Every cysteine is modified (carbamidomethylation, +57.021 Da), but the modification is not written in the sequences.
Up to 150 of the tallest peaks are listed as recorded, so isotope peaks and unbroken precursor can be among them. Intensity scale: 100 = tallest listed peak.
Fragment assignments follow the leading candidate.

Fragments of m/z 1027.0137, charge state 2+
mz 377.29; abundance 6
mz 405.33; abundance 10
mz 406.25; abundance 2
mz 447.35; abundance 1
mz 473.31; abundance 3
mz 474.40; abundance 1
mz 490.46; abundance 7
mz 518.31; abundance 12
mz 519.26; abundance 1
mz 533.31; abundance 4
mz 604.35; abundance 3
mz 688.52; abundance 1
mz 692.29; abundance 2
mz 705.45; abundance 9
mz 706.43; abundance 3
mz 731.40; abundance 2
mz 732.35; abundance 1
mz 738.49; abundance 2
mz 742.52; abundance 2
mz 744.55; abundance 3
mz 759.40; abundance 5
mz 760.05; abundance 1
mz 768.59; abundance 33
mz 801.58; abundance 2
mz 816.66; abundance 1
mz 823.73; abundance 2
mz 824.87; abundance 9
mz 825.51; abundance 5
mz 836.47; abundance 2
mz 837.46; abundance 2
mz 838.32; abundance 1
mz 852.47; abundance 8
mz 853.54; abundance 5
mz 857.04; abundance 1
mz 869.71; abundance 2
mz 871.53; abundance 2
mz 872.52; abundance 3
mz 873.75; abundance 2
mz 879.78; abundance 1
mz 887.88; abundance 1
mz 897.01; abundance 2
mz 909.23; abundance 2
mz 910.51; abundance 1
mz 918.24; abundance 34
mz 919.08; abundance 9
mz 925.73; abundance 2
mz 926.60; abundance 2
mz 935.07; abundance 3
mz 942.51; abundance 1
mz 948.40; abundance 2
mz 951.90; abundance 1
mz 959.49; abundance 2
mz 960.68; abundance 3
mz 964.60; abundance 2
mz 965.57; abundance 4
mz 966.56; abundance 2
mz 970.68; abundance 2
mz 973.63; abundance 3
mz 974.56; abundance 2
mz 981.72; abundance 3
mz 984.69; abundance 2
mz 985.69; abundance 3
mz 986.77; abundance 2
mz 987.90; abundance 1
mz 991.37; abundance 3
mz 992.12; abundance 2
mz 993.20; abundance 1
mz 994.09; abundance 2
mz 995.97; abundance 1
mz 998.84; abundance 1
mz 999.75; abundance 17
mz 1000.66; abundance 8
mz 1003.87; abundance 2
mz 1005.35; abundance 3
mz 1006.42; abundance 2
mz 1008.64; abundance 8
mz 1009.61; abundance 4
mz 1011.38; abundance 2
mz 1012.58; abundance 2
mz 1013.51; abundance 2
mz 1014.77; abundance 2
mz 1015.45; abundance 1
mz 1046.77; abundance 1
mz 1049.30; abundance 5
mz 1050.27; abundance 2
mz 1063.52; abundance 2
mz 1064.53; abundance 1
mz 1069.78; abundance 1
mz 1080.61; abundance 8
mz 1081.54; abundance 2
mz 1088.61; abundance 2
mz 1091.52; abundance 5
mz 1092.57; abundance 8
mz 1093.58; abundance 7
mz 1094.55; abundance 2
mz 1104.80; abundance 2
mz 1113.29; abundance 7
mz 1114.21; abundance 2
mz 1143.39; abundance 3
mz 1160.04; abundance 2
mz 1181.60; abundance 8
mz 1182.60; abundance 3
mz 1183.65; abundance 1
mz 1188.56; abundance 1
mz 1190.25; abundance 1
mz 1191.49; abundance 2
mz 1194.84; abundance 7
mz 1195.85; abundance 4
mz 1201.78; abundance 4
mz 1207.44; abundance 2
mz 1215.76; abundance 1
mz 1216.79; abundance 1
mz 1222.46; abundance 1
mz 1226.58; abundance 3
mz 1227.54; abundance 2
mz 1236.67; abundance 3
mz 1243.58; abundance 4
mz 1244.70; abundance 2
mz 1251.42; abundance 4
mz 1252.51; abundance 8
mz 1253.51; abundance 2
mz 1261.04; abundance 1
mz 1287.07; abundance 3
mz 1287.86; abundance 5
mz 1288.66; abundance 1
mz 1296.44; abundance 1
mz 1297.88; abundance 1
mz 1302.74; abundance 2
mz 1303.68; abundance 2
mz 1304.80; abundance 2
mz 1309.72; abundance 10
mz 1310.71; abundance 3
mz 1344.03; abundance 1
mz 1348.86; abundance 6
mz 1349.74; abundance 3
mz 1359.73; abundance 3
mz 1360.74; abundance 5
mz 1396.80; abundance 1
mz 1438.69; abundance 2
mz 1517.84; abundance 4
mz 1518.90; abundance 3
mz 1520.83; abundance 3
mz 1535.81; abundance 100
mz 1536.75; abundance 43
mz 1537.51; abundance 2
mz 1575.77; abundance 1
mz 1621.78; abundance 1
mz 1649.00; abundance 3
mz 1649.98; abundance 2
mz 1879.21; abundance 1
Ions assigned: y4 at 533.31 | y5 at 604.35 | y6 at 705.45 | y7 at 852.47 | y8 at 965.57 | y9 at 1080.61 | y10 at 1181.60 | y12 at 1309.72 | y14 at 1535.81 | y14^2 at 768.59 | y15 at 1649.00 | y15^2 at 824.87 | y17^2 at 935.07 | y18^2 at 970.68 | b4 at 405.33 | b5 at 518.31 | b7 at 744.55 | b9 at 872.52 | b10 at 973.63 | b11 at 1088.61 | b12 at 1201.78 | b13 at 1348.86 | b15 at 1520.83 | y9-NH3 at 1063.52 | y14-H2O at 1517.84 | a4 at 377.29 | a5 at 490.46 | b4+i at 406.25 | b5+i at 519.26 | y6+i at 706.43 | y7+i at 853.54 | y8+i at 966.56 | y9-NH3+i at 1064.53 | y9+i at 1081.54 | y10+i at 1182.60 | y12+i at 1310.71 | b13+i at 1349.74 | y14-H2O+i at 1518.90 | y14+i at 1536.75 | y15+i at 1649.98
Best hit: IAGYIPEGATDLFTATEQR [99%]
Modifications: none
Elemental formula: C91H141N23O31
Calculated monoisotopic mass: 2052.0164 Da
Explained intensity: 52%
Backbone bonds with an ion: 12 of 18
Precursor neutral mass: 2052.013 Da
Residues the ladder does not order: G3-Y4, P6-E7, G8-A9, T16-R19

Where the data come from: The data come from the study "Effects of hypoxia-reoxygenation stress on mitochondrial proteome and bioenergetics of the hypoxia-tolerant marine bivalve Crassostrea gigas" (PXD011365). The sample originates from Magallana gigas. Protease used: trypsin. Fragments were measured at unit resolution, so match them within 0.5 m/z.